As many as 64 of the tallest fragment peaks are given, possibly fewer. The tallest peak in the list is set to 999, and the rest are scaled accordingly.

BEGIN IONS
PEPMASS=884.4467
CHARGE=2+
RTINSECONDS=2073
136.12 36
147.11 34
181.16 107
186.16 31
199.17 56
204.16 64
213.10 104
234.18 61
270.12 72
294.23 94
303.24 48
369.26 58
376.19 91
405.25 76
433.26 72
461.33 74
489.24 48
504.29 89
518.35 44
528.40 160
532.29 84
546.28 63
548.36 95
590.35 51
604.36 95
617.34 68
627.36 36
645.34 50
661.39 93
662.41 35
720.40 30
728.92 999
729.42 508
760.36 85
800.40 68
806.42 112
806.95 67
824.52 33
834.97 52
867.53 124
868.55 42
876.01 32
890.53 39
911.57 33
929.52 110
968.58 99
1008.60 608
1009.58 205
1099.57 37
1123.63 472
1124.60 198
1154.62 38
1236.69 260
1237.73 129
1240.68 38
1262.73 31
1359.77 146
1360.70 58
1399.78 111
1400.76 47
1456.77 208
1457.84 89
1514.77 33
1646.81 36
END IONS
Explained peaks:
| m/z | ion |
|---|---|
| 147.11 | y1+ |
| 234.18 | y2+ |
| 461.33 | y4+ |
| 548.36 | y5+ |
| 661.39 | y6+ |
| 824.52 | y7+ |
| 911.57 | y8+ |
| 1008.60 | y9+ |
| 1123.63 | y10+ |
| 1236.69 | y11+ |
| 1399.78 | y12+ |
| 1514.77 | y13+ |
| 834.97 | y15++ |
| 369.26 | b4+ |
| 532.29 | b5+ |
| 645.34 | b6+ |
| 760.36 | b7+ |
| 627.36 | b6-H2O+ |
| 504.29 | a5+ |
| 617.34 | a6+ |
| 806.42 | y14++ or y7-H2O+ |
| 136.12 | immonium Y |
| 662.41 | y6+ M+1 |
| 1009.58 | y9+ M+1 |
| 1124.60 | y10+ M+1 |
| 1237.73 | y11+ M+1 |
| 1400.76 | y12+ M+1 |
Top candidate: VGPDYIDPSYLSNISK
Posterior probability: 0.99
Precursor mass error: +3.5 ppm
Bond coverage: 13 of 15
Species: Nitrosopumilus maritimus
Order not fixed by the main ion series: G2-P3, N13-I14

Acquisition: Sample: Nitrosopumilus maritimus SCM1. Sample details: strain: SCM1; material: whole cells; medium: trace metal clean medium with 1 mM ammonia. The proteins had been digested by trypsin. Measured on Orbitrap Fusion. MS2 resolution: low (0.5 m/z tolerance).